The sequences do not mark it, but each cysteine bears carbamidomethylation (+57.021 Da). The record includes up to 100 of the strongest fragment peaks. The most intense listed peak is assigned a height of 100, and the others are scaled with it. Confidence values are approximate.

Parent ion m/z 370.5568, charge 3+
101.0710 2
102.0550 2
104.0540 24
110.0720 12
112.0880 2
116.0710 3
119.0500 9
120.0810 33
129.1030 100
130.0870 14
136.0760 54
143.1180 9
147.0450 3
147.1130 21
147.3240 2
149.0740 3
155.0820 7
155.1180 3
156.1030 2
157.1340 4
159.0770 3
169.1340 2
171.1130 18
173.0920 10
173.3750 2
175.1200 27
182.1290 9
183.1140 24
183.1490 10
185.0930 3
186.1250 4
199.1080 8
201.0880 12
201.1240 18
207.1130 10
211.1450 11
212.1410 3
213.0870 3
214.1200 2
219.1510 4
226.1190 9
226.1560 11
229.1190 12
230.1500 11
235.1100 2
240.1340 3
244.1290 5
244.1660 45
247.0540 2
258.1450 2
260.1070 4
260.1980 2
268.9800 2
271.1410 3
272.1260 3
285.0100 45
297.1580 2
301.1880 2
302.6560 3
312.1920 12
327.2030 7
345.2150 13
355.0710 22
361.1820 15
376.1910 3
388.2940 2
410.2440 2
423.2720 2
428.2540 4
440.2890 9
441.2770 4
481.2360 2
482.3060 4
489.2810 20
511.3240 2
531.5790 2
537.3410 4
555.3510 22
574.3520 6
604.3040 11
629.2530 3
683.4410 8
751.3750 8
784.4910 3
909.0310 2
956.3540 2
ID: IDPTKPITPK
How sure: 0.99
Mods: none | Chemical formula: C51H88N12O15 | Monoisotopic mass: 1108.6492 Da | Matched intensity: 36% | Bond coverage: 7 of 9 | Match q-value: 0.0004 | Species: Neurospora crassa | Observed mass: 1108.649 Da | Residues the ladder does not order: I1-D2, P6-I7
Peak assignments: y1-H2O 129.10, y1-NH3 130.09, y1 147.11, a2 201.12, y2-H2O 226.16, b2 229.12, y2 244.17, internal-PIT 312.19, y3-H2O 327.20, y3 345.22, y4-H2O 440.29, y8++ 441.28, y5-H2O 537.34, y5 555.35, y6 683.44, y7 784.49

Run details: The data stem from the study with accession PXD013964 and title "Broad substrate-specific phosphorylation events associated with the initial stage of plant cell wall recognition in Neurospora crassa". The sample was obtained from Neurospora crassa. Conditions of this sample: strain: FGSC 2489; genotype: wild type; medium: Vogel's salts, pre-grown on 2% sucrose; treatment: cellobiose; dose: 0.5%; time: 2 minute. Peptides were generated by digestion with trypsin. What were the spectra measured on? Q Exactive.